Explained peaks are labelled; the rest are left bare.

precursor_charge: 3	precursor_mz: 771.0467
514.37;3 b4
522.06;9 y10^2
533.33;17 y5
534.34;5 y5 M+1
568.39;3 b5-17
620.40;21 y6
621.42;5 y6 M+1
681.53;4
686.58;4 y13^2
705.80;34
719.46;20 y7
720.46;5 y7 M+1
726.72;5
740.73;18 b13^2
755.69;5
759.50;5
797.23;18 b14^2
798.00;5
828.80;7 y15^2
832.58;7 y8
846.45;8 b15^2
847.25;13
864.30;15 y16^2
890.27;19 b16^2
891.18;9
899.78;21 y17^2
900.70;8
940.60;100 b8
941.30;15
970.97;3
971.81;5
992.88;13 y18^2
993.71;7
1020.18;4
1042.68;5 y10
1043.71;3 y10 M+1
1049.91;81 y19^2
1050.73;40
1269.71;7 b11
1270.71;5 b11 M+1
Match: (+57.02)-GVNWAAFHPTMPLIVSGADDR
Certainty: medium, 65%

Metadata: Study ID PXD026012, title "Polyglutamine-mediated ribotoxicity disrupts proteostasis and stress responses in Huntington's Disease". The study covers Homo sapiens and Mus musculus. Sample conditions: method: CID, ion trap MS/MS peak list (MaxQuant). The digesting enzyme was trypsin. Fragment m/z values are accurate only to about 0.5.